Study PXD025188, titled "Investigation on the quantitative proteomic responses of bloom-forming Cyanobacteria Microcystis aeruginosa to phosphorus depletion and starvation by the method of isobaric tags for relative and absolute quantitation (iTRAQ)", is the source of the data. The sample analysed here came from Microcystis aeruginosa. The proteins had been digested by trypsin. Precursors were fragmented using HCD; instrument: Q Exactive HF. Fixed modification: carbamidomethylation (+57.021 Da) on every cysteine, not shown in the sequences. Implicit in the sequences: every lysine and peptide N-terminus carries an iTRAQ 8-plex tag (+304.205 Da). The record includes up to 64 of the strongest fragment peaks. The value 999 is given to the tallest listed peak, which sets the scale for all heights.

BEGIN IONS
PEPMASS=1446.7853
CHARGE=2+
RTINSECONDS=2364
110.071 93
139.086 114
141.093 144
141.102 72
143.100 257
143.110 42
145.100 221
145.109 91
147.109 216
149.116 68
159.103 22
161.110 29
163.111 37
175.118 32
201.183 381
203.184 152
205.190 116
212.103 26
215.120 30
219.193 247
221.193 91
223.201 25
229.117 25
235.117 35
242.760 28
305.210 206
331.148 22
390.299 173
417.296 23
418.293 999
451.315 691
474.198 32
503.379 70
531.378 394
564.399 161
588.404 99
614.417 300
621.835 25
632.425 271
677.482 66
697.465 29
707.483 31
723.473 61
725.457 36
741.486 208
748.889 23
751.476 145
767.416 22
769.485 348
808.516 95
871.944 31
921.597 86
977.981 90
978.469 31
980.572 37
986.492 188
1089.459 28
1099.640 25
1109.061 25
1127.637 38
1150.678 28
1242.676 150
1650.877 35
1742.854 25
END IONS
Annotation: y1 at 451.315 | y2 at 564.399 | y3 at 677.482 | y4 at 808.516 | y5 at 921.597 | y7 at 1150.678 | y12 at 1650.877 | b1 at 418.293 | b2 at 531.378 | b3 at 632.425 | b4 at 769.485 | b6 at 980.572 | b7 at 1127.637 | b8 at 1242.676 | b13 at 1742.854 | b13++ at 871.944 | b15++ at 986.492 | b3-H2O at 614.417 | b4-H2O at 751.476 | b11-H2O++ at 748.889 | b15-NH3++ at 977.981 | a1 at 390.299 | a2 at 503.379 | a4 at 741.486 | int. PN at 212.103 | int. LD at 229.117 | int. HP at 235.117 | int. PNFN[Deamidated] at 474.198 | immonium H at 110.071 | intact tag at 305.210
Assignment: IITHPNFN[Deamidated]GNTLDNDIMLIK (0.99)
Molecular formula: C115[13C]14H210N32[15N]2O38S | Precursor mass error: -4.0 ppm | Share of listed intensity explained: 64% | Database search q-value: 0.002 | Source protein: Trypsin (P00761) | Protein positions: 78-97 | Taxon: Sus scrofa | Measured neutral mass: 2891.556 Da